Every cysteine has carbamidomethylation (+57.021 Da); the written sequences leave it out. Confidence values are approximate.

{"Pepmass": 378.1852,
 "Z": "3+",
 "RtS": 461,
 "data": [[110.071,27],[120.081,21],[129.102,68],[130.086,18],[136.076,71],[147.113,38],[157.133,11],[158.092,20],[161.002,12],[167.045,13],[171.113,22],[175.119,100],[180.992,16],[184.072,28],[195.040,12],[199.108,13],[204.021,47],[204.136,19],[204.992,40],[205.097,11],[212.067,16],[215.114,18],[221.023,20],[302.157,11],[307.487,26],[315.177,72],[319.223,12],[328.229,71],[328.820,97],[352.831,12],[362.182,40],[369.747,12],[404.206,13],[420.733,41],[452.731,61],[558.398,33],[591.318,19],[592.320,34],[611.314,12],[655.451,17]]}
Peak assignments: 147.113 = y1, 404.206 = y6²⁺, 452.731 = y7²⁺, 302.157 = y7³⁺, 129.102 = y1-H2O, 130.086 = y1-NH3, 420.733 = y7-CH4SO²⁺, 212.067 = b2-NH3
Best candidate: NNPDRLEM[Oxidation]K 0.90
Formula: C45H77N15O17S
Calculated monoisotopic mass: 1131.5343 Da
Error: -0.4 ppm
Bond coverage: 3 of 8
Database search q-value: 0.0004
Protein: Large ribosomal subunit protein bL33 (rpmG, A0A2A2UBN2)
Measured neutral mass: 1131.534 Da
Order not shown by the fragments: D4-M8

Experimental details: The digesting enzyme was trypsin. Data were collected with HCD fragmentation on Orbitrap Exploris 480.